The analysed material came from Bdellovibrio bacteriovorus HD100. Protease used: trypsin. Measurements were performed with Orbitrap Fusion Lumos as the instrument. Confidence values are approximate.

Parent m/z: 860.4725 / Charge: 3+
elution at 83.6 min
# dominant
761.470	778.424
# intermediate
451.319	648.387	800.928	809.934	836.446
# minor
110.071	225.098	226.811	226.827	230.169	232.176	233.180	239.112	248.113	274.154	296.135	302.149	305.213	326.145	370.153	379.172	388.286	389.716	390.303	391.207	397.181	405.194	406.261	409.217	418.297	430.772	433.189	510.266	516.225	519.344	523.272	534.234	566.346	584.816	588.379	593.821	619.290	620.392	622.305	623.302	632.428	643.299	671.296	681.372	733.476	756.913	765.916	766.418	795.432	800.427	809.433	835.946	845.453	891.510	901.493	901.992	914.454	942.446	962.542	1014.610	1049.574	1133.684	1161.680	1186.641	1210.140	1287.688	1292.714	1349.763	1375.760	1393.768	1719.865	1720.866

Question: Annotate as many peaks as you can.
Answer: y1 at 451.319, y2 at 566.346, y3 at 681.372, y4 at 778.424, y4^2+ at 389.716, y5 at 891.510, y6 at 962.542, y7 at 1049.574, y8 at 1186.641, y8^2+ at 593.821, y9 at 1287.688, y13 at 1719.865, b1 at 406.261, b2 at 519.344, b3 at 632.428, b4 at 761.470, b7 at 1014.610, b8 at 1161.680, b9 at 1292.714, b10 at 1393.768, b11^2+ at 765.916, b12^2+ at 809.433, b14^2+ at 901.493, y8-H2O^2+ at 584.816, b10-H2O at 1375.760, b11-H2O^2+ at 756.913, b12-H2O^2+ at 800.427, b13-H2O^2+ at 835.946, a4 at 733.476, a8 at 1133.684, internal-HS at 225.098, internal-TH at 239.112, internal-HSA at 296.135, internal-PGF at 302.149, internal-THS at 326.145, internal-MTH at 370.153, internal-THSA at 397.181, internal-HSAI at 409.217, internal-PGFM at 433.189, internal-PGFMT at 534.234, internal-PGFMTH at 671.296, imm. H at 110.071, cleaved tag at 305.213, b11^2+ iso1 at 766.418, b12-H2O^2+ iso1 at 800.928, b12^2+ iso1 at 809.934, b13-H2O^2+ iso1 at 836.446, b14^2+ iso1 at 901.992, y13 iso1 at 1720.866

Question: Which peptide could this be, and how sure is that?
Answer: [TMTpro]-TLIEVPGFMTHSAIPDDK[TMTpro] - confident

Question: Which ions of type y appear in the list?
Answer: y1, y2, y3, y4, y5, y6, y7, y8, y9 and y13.

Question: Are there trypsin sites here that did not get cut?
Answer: Count: 0.